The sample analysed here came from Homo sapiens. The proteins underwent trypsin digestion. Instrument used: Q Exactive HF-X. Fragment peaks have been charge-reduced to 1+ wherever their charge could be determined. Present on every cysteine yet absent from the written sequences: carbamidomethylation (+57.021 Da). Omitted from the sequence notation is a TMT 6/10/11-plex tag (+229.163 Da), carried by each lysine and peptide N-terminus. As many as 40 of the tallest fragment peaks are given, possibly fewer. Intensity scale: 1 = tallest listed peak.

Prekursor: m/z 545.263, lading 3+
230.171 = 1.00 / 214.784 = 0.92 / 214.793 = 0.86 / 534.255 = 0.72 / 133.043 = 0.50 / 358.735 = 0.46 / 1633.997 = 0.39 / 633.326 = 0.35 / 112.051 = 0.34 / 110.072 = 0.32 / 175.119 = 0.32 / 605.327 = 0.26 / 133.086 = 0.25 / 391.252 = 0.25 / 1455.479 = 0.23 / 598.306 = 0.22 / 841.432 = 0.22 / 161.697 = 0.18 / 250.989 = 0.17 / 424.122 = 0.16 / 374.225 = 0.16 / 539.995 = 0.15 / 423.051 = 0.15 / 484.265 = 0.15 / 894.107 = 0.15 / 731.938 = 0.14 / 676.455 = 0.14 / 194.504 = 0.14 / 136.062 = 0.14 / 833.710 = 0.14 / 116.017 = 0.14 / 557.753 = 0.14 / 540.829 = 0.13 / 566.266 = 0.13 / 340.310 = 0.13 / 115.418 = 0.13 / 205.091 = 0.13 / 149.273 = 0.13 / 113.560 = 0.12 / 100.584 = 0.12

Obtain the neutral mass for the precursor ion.
1632.767 Da; that is (m/z − 1.00728) times 3.

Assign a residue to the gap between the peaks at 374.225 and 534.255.
They sit 160.030 apart, and that matches cysteine (C) with carbamidomethylation (residue mass 160.031).

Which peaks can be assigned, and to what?
y1: 175.119
y4: 484.265
y5: 598.306
y8: 841.432
b2: 374.225
b3: 534.255
b4: 633.326
a4: 605.327
immonium H: 110.072
immonium C(cam): 133.043
tag ion: 230.171

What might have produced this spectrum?
* GSCVCGSVNAHTR, 0.99